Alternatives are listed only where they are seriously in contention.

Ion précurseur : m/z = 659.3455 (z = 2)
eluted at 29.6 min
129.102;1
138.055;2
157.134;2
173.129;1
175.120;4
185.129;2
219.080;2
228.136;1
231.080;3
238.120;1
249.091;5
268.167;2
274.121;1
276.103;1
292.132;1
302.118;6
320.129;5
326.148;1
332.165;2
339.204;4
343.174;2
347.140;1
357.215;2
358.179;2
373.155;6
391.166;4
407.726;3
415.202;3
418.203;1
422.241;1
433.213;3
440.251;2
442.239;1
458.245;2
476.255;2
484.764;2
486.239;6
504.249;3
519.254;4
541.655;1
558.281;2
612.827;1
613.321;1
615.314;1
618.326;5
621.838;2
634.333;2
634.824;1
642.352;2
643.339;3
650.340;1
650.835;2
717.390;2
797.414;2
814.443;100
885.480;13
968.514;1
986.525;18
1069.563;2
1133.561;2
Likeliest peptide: IAM(+15.99)TAPVVTNER, 0.99
PTMs: oxidation on M3
Formula: C55H96N16O19S
Mass error: +0.5 ppm
Protein: SOUL heme-binding family protein (KIW84_076631, A0A9D4VYD1)
Protein positions: 118-129
Protein's organism: Pisum sativum
Matched peaks: 175.120 y1 | 418.203 y3 | 519.254 y4 | 618.326 y5 | 717.390 y6 | 814.443 y7 | 407.726 y7++ | 885.480 y8 | 986.525 y9 | 1133.561 y10 | 185.129 b2 | 332.165 b3 | 433.213 b4 | 504.249 b5 | 797.414 y7-NH3 | 968.514 y9-H2O | 484.764 y9-H2O++ | 1069.563 y10-CH4SO | 558.281 y10-H2O++ | 268.167 b3-CH4SO | 415.202 b4-H2O | 440.251 b5-CH4SO | 486.239 b5-H2O | 157.134 a2 | 476.255 a5 | 650.340 precursor-H2O++ | 650.835 precursor-NH3++ | 219.080 AM(+15.99) internal | 231.080 M(+15.99)T-H2O internal | 249.091 M(+15.99)T internal | 302.118 AM(+15.99)T-H2O internal | 320.129 AM(+15.99)T internal | 391.166 AM(+15.99)TA internal

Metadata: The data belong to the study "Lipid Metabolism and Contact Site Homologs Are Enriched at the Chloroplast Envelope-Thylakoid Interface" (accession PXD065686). The sample material stems from Lathyrus oleraceus. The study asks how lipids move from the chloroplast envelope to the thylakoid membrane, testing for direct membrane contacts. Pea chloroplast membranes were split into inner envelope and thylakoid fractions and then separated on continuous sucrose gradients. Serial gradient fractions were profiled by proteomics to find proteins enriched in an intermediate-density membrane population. Enzyme used for proteolysis: trypsin. Source instrument: Orbitrap Eclipse.